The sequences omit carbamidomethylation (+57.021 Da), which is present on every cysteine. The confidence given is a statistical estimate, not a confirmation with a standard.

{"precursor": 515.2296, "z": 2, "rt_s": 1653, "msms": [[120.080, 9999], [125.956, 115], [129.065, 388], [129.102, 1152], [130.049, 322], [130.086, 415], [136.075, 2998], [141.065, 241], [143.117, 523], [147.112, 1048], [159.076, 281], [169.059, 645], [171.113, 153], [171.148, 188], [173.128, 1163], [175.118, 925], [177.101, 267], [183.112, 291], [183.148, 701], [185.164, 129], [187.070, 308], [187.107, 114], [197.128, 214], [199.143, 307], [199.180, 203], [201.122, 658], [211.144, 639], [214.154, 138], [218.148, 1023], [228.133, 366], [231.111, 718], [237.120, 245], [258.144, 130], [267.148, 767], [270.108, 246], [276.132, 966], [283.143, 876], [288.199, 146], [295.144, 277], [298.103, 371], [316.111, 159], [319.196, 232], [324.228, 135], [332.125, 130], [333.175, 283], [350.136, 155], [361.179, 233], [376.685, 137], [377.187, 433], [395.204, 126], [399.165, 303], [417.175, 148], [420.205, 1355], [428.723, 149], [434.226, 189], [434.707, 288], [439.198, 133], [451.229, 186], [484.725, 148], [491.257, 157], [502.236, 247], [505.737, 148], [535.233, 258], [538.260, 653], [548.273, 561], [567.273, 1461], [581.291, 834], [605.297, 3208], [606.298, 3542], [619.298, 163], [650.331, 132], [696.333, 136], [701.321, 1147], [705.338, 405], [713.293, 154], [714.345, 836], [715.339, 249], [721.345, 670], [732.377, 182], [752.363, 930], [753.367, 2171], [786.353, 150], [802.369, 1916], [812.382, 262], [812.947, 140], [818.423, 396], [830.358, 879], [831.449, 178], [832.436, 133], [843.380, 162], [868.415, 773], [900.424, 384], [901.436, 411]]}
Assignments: {"147.112": "y(1)+ +K", "218.148": "y(2)+ +A", "333.175": "y(3)+ +D", "420.205": "y(4)+ +S", "567.273": "y(5)+ +F", "714.345": "y(6)+ +F", "843.380": "y(7)+ +E", "187.070": "b(2)+ +EG", "316.111": "b(3)+ +E", "129.102": "y(1)-H2O+", "130.086": "y(1)-NH3+", "201.122": "y(2)-NH3+", "696.333": "y(6)-H2O+", "169.059": "b(2)-H2O+", "298.103": "b(3)-H2O+", "159.076": "a(2)+", "332.125": "int(FSD-H2O)", "350.136": "int(FSD)", "120.080": "immonium F"}
Interpretation: EGEFFSDAK (0.99)
Mods: none
Monoisotopic mass: 1028.4451 Da
Mass error: -0.4 ppm
Explained intensity: 35%
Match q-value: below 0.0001
Taxon: Caenorhabditis elegans
Neutral mass: 1028.445 Da
Order not shown by the fragments: E1-G2

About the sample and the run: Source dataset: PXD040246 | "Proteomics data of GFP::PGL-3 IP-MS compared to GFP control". Source species: Caenorhabditis elegans. Conditions of this sample: material: embryos; treatment: heat stress (26 °C); extract: GFP-Trap immunoprecipitation. The peptides come from proteins digested with trypsin. Instrument = Orbitrap Exploris 480; fragmentation = HCD.